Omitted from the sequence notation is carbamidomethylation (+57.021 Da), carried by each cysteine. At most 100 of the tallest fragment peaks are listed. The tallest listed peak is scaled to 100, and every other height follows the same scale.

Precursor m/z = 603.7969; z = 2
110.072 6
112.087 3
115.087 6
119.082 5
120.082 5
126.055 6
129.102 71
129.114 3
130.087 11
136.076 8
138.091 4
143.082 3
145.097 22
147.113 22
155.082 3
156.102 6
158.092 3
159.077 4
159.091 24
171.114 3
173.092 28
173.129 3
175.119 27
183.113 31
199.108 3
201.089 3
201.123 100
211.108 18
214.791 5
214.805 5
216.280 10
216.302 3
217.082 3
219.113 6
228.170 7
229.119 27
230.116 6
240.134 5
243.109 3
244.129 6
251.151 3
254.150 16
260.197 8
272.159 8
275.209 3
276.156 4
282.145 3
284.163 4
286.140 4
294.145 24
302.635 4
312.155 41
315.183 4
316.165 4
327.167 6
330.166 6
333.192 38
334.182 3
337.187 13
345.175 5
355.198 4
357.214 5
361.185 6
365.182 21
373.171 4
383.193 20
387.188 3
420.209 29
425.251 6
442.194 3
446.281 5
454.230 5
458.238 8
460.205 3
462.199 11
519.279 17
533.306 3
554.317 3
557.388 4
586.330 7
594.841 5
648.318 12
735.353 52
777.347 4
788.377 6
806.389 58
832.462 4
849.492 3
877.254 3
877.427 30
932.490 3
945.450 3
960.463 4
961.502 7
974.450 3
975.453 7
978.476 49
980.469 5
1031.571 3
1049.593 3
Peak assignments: 147.113 = y1, 276.156 = y2, 420.209 = y4, 519.279 = y5, 648.318 = y6, 735.353 = y7, 806.389 = y8, 877.427 = y9, 978.476 = y10, 229.119 = b2, 330.166 = b3, 129.102 = y1-18, 130.087 = y1-17, 788.377 = y8-18, 960.463 = y10-18, 211.108 = b2-18, 312.155 = b3-18, 383.193 = b4-18, 454.230 = b5-18, 201.123 = a2, 115.087 = internal AA-28, 143.082 = internal AA, 145.097 = internal TA-28, 155.082 = internal TA-18, 159.077 = internal AS, 173.092 = internal TA, 217.082 = internal SE, 230.116 = internal AAS, 244.129 = internal TAA, 254.150 = internal VTA-18, 272.159 = internal VTA, 373.171 = internal EVSG, 387.188 = internal ASEV
Peptide candidates:
  EVTAASEVSGEK (prob. 0.99)
Formula: C49H83N13O22
Explained intensity: 60%
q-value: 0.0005
Protein's organism: Brachypodium distachyon
Order taken from the database: E1-V2, S9-G10

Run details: The sample derives from Brachypodium distachyon. The digest was prepared with trypsin. Spectra were recorded on Q Exactive HF using HCD fragmentation.